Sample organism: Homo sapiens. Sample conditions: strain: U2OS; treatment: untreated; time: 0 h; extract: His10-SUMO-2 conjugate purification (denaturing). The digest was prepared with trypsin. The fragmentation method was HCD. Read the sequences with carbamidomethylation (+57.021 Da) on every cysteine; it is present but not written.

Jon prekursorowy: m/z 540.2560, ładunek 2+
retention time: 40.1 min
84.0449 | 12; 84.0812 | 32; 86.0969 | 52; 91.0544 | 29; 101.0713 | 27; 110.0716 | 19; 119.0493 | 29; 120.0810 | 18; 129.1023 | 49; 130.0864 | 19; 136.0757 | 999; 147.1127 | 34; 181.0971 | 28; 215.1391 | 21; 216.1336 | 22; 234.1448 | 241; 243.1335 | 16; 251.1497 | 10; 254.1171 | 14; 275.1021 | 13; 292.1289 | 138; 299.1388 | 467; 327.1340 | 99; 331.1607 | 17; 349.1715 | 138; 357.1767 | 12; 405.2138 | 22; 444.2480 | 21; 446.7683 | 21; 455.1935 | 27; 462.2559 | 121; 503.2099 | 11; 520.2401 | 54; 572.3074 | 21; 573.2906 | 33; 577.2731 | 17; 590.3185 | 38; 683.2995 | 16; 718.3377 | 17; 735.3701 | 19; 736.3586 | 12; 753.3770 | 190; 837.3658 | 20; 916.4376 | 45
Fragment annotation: 136.0757 = Imm-Y; 299.1388 = a2; 234.1448 = y2; 753.3770 = y6; 292.1289 = int. YQ; 349.1715 = y3; 462.2559 = y4; 327.1340 = b2; 520.2401 = int. YQLN[+0.9840]; 86.0969 = Imm-L/I; 129.1023 = y1-H2O; 916.4376 = y7; 590.3185 = y5; 147.1127 = y1; 573.2906 = y5-NH3; 84.0812 = Imm-K-NH3; 455.1935 = int. YYQ; 101.0713 = Imm-Q; 216.1336 = y2-H2O; 405.2138 = int. YQL; 572.3074 = y5-H2O; 444.2480 = y4-H2O; 735.3701 = y6-H2O; 130.0864 = y1-NH3; 331.1607 = y3-H2O; 357.1767 = int. QLN[+0.9840]; 84.0449 = Imm-Q-NH3
Assignment: YYYQLN[+0.9840]SK [0.99]
Mods: deamidation on N6
Share of listed intensity explained: 90%
Protein match: E3 SUMO-protein ligase CBX4 (CBX4, O00257)
Residues: 150-157
Taxon: Homo sapiens
Measured neutral mass: 1078.497 Da